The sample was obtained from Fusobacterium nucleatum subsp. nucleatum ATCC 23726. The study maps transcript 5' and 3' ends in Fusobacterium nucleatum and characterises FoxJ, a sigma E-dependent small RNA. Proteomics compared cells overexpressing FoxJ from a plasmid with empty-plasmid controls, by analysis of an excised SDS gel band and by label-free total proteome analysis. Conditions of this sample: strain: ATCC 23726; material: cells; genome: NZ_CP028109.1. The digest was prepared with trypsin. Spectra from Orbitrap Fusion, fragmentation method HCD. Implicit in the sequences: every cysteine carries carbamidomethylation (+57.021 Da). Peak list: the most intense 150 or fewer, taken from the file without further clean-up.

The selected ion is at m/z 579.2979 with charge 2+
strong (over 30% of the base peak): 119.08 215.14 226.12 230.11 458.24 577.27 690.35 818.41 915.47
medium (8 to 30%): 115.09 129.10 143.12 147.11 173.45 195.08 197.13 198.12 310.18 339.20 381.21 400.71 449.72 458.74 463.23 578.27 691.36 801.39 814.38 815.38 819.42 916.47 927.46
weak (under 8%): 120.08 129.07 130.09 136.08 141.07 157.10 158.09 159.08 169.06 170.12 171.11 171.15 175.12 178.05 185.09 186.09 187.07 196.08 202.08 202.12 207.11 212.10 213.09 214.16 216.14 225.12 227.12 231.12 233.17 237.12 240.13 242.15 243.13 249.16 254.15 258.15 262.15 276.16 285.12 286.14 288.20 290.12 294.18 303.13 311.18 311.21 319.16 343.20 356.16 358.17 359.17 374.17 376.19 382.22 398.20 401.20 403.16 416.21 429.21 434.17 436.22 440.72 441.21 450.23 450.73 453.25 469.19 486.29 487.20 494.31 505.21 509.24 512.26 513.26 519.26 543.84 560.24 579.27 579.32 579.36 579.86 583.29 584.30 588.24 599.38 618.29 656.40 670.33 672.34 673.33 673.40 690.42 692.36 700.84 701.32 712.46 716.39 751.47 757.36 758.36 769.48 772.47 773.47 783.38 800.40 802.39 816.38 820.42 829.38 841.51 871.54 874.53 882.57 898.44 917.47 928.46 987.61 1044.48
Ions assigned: 690.35 y6, 226.12 PQ internal, 577.27 y5, 915.47 y8, 818.41 y7, 215.14 a2, 458.24 y8++, 449.72 y8-NH3++, 801.39 y7-NH3, 691.36 y6 isotope, 916.47 y8 isotope, 463.23 y4, 198.12 PQ-CO internal, 458.74 y8++ isotope, 819.42 y7 isotope, 400.71 y7-H2O++, 578.27 y5 isotope, 339.20 LPQ internal, 175.12 y1, 450.23 y8-NH3++ isotope, 560.24 y5-NH3, 802.39 y7-NH3 isotope, 243.13 b2, 225.12 b2-H2O, 673.33 y6-NH3, 227.12 PQ internal isotope, 214.16 QI-CO internal, 898.44 y8-NH3, 262.15 y2, 376.19 y3, 917.47 y8 2nd isotope, 216.14 a2 isotope, 800.40 y7-H2O, 401.20 y7-H2O++ isotope, 692.36 y6 2nd isotope, 820.42 y7 2nd isotope, 359.17 y3-NH3, 202.08 NS internal, 453.25 PQIN internal, 429.21 INSN internal, 242.15 QI internal, 158.09 y1-NH3, 579.27 y5 2nd isotope, 450.73 y8-NH3++ 2nd isotope, 672.34 y6-H2O
Putative peptide: ELPQINSNSR [almost certain, 99%]
Monoisotopic mass: 1156.5836 Da | Cleavages seen: 8 of 9 | Protein: Protein-export membrane protein SecF (secF, D5RBP0) | Position in protein: 70-79 | Organism: Fusobacterium nucleatum | Neutral mass: 1156.581 Da | Stretches of unproven order: E1-L2
Probably mixed in: TQIGSSAMAYK, 2+, precursor 578.79. Ions: 147.11 y1, 230.11 b2, 310.18 y2, 343.20 b3, 381.21 y3, 512.26 y4, 583.29 y5, 670.33 y6, 757.36 y7, 814.38 y8, 927.46 y9